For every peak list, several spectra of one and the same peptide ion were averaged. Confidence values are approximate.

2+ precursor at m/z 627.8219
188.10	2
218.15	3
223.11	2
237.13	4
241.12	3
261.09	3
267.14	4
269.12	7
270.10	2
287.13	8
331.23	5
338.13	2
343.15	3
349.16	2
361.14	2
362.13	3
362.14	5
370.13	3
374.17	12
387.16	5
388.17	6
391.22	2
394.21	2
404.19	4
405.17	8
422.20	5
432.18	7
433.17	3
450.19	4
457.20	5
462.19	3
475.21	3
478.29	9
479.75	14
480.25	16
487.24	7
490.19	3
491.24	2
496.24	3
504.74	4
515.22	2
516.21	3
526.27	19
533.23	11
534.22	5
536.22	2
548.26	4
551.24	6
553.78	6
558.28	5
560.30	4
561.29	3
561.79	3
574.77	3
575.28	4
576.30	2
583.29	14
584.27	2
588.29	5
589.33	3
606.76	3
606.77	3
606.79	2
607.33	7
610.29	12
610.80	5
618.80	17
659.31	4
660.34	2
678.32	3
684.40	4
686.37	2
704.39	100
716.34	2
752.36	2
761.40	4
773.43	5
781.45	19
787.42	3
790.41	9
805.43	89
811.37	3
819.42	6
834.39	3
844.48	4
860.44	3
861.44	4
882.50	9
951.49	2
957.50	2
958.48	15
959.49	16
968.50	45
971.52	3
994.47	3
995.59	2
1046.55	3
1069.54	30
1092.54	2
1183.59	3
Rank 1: ANTYTPEFLAK
Reliability: 0.99
Modified residues: none | Molecular formula: C58H87N13O18 | Theoretical neutral mass: 1253.6292 Da | Explained intensity: 58% | Residues the ladder does not order: A10-K11
Peak labels: 218.15 is y2 | 269.12 is b3-H2O | 270.10 is b3-NH3 | 287.13 is b3 | 331.23 is y3 | 374.17 is int(PEF) | 394.21 is y7-H2O²⁺ | 422.20 is a4 | 432.18 is b4-H2O | 433.17 is b4-NH3 | 450.19 is b4 | 475.21 is int(TPEF) | 478.29 is y4 | 487.24 is int(PEFL) | 526.27 is y9-H2O²⁺ | 533.23 is b5-H2O | 534.22 is b5-NH3 | 551.24 is b5 | 558.28 is int(PEFLA) | 583.29 is y10-H2O²⁺ | 589.33 is y5-H2O | 607.33 is y5 | 618.80 is parent-H2O²⁺ | 686.37 is y6-H2O | 704.39 is y6 | 787.42 is y7-H2O | 805.43 is y7 | 968.50 is y8 | 1069.54 is y9 | 1183.59 is y10

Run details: Sample from Zea mays. Dissociation method: CID.